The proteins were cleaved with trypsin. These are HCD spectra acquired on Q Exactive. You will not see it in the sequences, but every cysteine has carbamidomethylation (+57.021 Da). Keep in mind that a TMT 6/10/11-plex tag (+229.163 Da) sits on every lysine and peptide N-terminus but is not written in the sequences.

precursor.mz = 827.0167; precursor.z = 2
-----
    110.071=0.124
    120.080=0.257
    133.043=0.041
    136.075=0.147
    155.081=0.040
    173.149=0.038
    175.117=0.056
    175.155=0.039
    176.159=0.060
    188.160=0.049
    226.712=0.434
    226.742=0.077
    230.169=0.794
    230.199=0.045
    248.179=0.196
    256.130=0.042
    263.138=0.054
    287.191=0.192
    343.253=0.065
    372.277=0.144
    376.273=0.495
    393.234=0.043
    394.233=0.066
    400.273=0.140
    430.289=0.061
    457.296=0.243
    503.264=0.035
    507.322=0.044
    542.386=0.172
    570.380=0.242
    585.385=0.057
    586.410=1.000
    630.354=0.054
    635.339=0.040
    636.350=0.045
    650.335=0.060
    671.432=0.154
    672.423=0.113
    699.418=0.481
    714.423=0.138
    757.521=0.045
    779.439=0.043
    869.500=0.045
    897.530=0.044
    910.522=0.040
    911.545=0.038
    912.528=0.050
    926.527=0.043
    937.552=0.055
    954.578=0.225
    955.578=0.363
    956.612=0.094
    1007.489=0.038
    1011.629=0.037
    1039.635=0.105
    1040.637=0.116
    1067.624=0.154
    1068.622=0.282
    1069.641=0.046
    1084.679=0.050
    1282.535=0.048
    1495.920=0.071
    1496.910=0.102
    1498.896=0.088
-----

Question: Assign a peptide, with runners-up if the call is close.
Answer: GLGLEPTGIPIK
Assignment confidence: 99%

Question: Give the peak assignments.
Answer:
- 230.169: whole tag
- 256.130: internal PTG
- 287.191: b1
- 372.277: a2
- 376.273: y1
- 400.273: b2
- 457.296: b3
- 542.386: a4
- 570.380: b4
- 586.410: y3
- 671.432: a5
- 699.418: b5
- 897.530: b7
- 1039.635: a9
- 1040.637: a9 M+1
- 1067.624: b9

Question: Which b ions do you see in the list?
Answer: b1, b2, b3, b4, b5, b7 and b9.